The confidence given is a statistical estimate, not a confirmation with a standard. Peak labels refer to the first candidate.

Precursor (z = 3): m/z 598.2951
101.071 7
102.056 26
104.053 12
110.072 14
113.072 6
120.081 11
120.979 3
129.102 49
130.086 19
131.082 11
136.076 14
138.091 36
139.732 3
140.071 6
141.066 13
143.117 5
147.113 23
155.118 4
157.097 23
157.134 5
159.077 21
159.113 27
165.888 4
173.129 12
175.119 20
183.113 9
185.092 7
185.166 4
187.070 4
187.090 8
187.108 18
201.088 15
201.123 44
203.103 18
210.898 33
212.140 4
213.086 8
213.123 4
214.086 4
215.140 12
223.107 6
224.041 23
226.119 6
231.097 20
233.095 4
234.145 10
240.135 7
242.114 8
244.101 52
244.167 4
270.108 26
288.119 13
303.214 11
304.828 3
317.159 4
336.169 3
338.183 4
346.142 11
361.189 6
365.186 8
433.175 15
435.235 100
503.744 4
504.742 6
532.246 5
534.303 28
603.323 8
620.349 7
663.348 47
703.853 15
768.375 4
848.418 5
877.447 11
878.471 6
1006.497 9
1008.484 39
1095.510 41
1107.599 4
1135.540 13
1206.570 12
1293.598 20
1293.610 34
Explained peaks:
* 101.071 = immonium Q
* 102.056 = immonium E
* 129.102 = a(2)
* 130.086 = y(1)-NH3
* 147.113 = y(1)
* 157.097 = b(2)
* 240.135 = b(3)-H2O
* 270.108 = int(GTE-H2O)
* 288.119 = int(GTE)
* 303.214 = y(2)
* 503.744 = y(7)++
* 603.323 = y(4)-NH3
* 620.349 = y(4)
* 703.853 = y(11)++
* 768.375 = y(12)++
* 877.447 = y(6)
* 1006.497 = y(7)
* 1135.540 = y(8)
* 1206.570 = y(9)
* 1293.610 = y(10)
What it could be:
1. VGTELSAEEQEW[+31.9898]VRK | 0.90
Mods: dioxidation on W12
Molecular formula: C76H121N21O29
Explained intensity: 26%
Cleavages seen: 11 of 14
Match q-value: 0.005
Protein match: Glutamate--tRNA ligase (gltX, P22250)
Location: 351-365
Neutral mass: 1791.863 Da

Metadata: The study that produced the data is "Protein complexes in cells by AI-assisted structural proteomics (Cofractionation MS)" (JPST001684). Taxon: Bacillus subtilis subsp. subtilis str. 168. Recorded for this sample: strain: 168. Proteins were digested with trypsin. Instrument: Q Exactive.